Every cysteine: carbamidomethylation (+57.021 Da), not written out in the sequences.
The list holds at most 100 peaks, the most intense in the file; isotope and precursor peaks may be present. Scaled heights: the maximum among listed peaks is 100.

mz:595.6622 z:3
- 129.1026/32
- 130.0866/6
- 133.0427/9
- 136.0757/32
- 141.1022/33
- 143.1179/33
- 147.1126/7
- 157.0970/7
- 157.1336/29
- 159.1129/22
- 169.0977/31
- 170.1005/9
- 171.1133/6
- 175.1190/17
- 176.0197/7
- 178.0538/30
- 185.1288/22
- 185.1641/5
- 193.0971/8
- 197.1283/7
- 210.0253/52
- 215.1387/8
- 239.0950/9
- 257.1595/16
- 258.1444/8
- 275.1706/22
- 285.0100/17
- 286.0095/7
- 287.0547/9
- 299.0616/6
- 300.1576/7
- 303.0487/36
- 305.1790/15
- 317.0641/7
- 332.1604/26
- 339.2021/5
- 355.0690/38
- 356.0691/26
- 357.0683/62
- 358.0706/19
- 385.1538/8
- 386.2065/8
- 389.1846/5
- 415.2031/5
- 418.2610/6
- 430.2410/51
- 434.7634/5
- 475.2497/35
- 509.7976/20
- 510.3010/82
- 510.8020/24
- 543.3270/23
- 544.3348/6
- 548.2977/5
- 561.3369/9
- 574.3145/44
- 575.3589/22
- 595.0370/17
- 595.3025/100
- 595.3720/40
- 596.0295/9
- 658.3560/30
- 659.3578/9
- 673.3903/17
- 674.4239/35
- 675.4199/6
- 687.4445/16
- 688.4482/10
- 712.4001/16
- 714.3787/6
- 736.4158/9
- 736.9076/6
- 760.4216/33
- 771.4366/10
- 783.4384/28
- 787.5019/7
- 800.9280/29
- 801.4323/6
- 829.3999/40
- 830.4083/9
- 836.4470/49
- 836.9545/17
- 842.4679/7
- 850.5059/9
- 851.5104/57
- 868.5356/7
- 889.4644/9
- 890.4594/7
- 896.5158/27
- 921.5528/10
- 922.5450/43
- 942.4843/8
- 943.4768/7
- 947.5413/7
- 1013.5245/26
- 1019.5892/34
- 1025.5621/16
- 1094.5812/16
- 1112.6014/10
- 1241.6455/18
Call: IAELREALESVVAEQK, confident
Modified residues: none
Elemental formula: C77H133N21O27
Precursor mass error: -1.8 ppm
Intensity explained: 26%
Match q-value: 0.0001
Precursor neutral mass: 1783.965 Da
Order taken from the database: L4-E6, A13-E14
Assigned peaks: 836.4470 y15^2, 574.3145 y5, 475.2497 y4, 760.4216 y7, 129.1026 y1-H2O, 800.9280 y14^2, 157.1336 a2, 783.4384 b7, 896.5158 b8, 275.1706 y2, 185.1288 b2, 836.9545 y15^2+i, 673.3903 y6, 1025.5621 b9, 712.4001 b6, 1094.5812 b10-H2O, 257.1595 y2-H2O, 1112.6014 b10, 736.4158 y13^2, 889.4644 y8, 258.1444 y2-NH3, 386.2065 y3-H2O, 300.1576 internal VAE, 147.1126 y1, 801.4323 y14^2+i, 130.0866 y1-NH3, 548.2977 b10-NH3^2
Another precursor seems to contribute: GIPAYLGVLGTK [z=2] - 171.1133 b2, 339.2021 b4, 687.4445 y7, 771.4366 b8, 850.5059 y8

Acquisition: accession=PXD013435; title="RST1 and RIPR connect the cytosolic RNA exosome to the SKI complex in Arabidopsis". The specimen is from Arabidopsis thaliana. Flower buds lysed in Tris/NaCl/Triton buffer; anti-GFP (or anti-HA control) magnetic microbead IP on MACS columns; on-bead elution, trypsin digestion; nanoLC-MS/MS on EASY-nLC 1000 with Q Exactive Plus. Experimental condition: strain: Col-0; material: flower buds. The enzyme used for digestion was trypsin.